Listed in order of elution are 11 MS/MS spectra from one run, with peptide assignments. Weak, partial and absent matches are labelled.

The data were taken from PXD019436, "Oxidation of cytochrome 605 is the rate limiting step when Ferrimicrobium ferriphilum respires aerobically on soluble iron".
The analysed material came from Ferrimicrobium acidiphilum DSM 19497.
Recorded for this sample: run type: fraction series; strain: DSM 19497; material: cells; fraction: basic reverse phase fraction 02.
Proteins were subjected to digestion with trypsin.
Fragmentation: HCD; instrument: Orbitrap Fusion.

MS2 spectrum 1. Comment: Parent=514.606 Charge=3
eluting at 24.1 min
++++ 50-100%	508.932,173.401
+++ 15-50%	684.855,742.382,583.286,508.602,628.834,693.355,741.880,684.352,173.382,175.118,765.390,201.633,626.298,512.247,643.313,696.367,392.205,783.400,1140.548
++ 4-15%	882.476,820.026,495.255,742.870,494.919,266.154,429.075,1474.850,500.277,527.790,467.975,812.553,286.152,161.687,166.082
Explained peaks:
y1 175.118
y3^2+ 201.633
y4^2+ 266.154
y11^2+ 628.834
y12^2+ 693.355
b2 286.152
b4 512.247
b5 583.286
b6 696.367
b7 783.400
b7^2+ 392.205
b8 882.476
b10 1140.548
b12^2+ 684.352
y5-17 643.313
y6-17 742.382
b7-18 765.390
precursor-18^3+ 508.602
precursor-17^3+ 508.932
b12^2+ M+1 684.855
Peptide: REPEALSVEEARR
Est. probability: 99%

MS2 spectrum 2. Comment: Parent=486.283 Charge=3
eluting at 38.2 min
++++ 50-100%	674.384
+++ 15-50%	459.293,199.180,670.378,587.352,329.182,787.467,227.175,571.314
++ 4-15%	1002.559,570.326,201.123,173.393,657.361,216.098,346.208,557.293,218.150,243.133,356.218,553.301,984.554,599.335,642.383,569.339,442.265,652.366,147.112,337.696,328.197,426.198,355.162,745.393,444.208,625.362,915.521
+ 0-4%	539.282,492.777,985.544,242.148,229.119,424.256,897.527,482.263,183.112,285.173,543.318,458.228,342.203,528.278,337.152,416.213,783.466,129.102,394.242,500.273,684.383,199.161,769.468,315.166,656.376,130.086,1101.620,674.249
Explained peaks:
y1 147.112
y2 218.150
y3 346.208
y4 459.293
y5 587.352
y6 674.384
y6^2+ 337.696
y7 787.467
y7^2+ 394.242
y9 915.521
y10 1002.559
y11 1101.620
b2 227.175
b3 356.218
b6 599.335
b7 670.378
b8 783.466
y1-18 129.102
y1-17 130.086
y2-17 201.123
y3-18 328.197
y3-17 329.182
y4-17 442.265
y5-17 570.326
y6-18 656.376
y6-17 657.361
y10-18 984.554
y10-18^2+ 492.777
b7-18 652.366
a2 199.180
a7 642.383
internal SQ 216.098
internal EV 229.119
internal QL 242.148
internal LE 243.133
internal VSGA 315.166
internal LEV 342.203
Peptide: LLEVSGALSQLQAK
Est. probability: 99%

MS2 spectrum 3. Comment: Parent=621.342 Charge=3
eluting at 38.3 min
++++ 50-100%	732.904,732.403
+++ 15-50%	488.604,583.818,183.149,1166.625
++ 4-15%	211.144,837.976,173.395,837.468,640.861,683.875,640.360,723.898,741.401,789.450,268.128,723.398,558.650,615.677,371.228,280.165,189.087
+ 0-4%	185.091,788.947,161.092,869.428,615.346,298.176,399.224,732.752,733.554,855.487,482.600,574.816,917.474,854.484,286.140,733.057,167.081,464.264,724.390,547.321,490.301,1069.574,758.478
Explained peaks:
y5 547.321
y7 741.401
y8 854.484
y10 1069.574
y11 1166.625
y11^2+ 583.818
y12^2+ 640.360
y13^2+ 683.875
y14^2+ 732.403
y15^2+ 788.947
y16^2+ 837.468
y16^3+ 558.650
b2 189.087
b3 286.140
b4 399.224
y11-18^2+ 574.816
b3-18 268.128
a2 161.092
a4 371.228
internal PS-18 167.081
internal PL-28 183.149
internal PS 185.091
internal PL 211.144
internal LPS-18 280.165
internal LPS 298.176
y12^2+ M+1 640.861
y14^2+ M+1 732.904
y15^2+ M+1 789.450
y16^2+ M+1 837.976
Peptide: STPLPSLPSQLGHTLTGR
Est. probability: 99%

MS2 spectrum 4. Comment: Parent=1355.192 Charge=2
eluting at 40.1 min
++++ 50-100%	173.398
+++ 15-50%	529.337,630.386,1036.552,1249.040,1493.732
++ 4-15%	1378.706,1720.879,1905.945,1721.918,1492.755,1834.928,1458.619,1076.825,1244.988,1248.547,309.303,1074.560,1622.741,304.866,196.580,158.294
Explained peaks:
y5 529.337
y6 630.386
y14 1492.755
Peptide: VISLQTYANNIDSM(ox)ASNQITPTAIK
Est. probability: 60%
Next best: something unlisted (prob. 40%)

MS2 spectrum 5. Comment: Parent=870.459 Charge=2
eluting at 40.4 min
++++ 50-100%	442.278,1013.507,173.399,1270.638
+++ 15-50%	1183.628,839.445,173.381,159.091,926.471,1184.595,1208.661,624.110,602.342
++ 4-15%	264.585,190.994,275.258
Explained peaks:
y4 442.278
y8 839.445
y9 926.471
y10 1013.507
y13 1270.638
b12 1183.628
imm(W) 159.091
Peptide: VAWLSGISSPNADPGLR
Est. probability: 90%

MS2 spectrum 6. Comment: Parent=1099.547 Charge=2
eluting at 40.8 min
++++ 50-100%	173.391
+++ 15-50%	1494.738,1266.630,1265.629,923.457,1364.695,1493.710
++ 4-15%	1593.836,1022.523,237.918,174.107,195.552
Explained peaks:
y9 923.457
y10 1022.523
y12 1265.629
y13 1364.695
y12 M+1 1266.630
Peptide: IYSNQVEVGWVSSGGYSPLR
Est. probability: 90%

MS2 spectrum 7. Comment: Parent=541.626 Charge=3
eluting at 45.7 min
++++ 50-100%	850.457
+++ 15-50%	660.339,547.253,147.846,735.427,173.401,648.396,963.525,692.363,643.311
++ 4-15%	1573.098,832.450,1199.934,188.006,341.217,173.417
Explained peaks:
y6 648.396
y7 735.427
y8 850.457
b5 547.253
b6 660.339
y8-18 832.450
b6-17 643.311
internal INI 341.217
Peptide: FGDINILDSSLLTSK
Est. probability: 90%

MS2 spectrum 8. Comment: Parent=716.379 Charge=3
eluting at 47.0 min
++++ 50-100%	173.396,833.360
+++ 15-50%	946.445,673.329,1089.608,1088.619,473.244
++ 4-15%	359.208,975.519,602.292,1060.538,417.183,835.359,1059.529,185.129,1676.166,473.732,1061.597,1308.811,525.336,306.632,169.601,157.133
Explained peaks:
y3 359.208
y4 473.244
y5 602.292
y6 673.329
y7 833.360
y7^2+ 417.183
y8 946.445
y9 1059.529
b2 185.129
b6 525.336
b10 975.519
a2 157.133
y9 M+1 1060.538
Peptide: ALIGAVYETGILLC(cam)AENPSR
Est. probability: 99%

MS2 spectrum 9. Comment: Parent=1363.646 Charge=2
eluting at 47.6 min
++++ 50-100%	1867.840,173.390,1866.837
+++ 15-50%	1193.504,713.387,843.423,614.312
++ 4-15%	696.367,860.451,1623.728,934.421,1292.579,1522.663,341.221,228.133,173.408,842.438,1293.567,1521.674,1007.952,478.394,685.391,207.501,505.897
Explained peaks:
y11 1193.504
y12 1292.579
y14 1521.674
y17 1866.837
b2 228.133
b3 341.221
b6 614.312
b7 713.387
b8 860.451
b7-17 696.367
b8-18 842.438
b8-17 843.423
a7 685.391
y17 M+1 1867.840
Peptide: NLLSADVFPFTTQVGTTYDSGDYSK
Est. probability: 90%

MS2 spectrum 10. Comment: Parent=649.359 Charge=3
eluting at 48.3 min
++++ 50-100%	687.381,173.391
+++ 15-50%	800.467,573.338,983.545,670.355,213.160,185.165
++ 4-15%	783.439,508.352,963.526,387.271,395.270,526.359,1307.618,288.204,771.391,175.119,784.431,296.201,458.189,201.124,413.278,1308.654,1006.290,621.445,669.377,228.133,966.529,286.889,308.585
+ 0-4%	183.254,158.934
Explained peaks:
y1 175.119
y2 288.204
y3 387.271
y5 573.338
y6 687.381
y7 800.467
y8 963.526
y11 1307.618
b2 213.160
b4 413.278
b5 526.359
b9 983.545
y6-18 669.377
y6-17 670.355
y7-17 783.439
b4-18 395.270
b5-18 508.352
b6-18 621.445
b9-17 966.529
a2 185.165
internal LS 201.124
internal LN 228.133
internal LDND 458.189
Peptide: LVLSILDNDYLNGEVIR
Est. probability: 99%

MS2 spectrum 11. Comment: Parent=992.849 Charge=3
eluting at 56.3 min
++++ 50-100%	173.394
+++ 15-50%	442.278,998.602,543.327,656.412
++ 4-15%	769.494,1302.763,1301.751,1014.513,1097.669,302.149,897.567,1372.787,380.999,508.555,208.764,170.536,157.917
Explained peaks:
y4 442.278
y5 543.327
y6 656.412
y7 769.494
y9 998.602
y10 1097.669
y12 1301.751
y13 1372.787
b10 1014.513
y12 M+1 1302.763
Peptide: TSGVQLEEAVDEFAQAGFVTQLITPVAR
Est. probability: 90%